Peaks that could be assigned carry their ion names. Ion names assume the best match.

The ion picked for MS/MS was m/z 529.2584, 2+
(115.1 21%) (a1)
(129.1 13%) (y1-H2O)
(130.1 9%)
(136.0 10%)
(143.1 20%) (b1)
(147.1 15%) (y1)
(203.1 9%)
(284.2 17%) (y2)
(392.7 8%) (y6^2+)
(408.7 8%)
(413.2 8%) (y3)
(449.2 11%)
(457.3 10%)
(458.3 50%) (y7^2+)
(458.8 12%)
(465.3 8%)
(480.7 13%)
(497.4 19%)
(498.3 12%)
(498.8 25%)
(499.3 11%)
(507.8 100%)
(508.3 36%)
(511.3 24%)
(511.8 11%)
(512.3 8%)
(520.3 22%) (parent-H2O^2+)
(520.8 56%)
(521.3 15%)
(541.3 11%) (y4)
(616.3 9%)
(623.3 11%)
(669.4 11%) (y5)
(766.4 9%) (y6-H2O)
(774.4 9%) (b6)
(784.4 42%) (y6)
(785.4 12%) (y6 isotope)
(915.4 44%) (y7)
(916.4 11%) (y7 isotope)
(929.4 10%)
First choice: [+43.0058]-VMDQKEHK
Estimated probability: 0.85
Other candidates: none of these (0.15)
Elemental formula: C43H72N14O15S | Calculated monoisotopic mass: 1056.5022 Da | From protein: Heterogeneous nuclear ribonucleoprotein D0 (HNRNPD, Q14103) | Protein positions: 154-161 | Measured neutral mass: 1056.502 Da

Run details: In terms of species, the sample is from Homo sapiens. Cleavage enzyme: trypsin. Fragmentation was carried out by HCD, with Orbitrap Fusion Lumos as the instrument. Fragment tolerance: 0.5 m/z.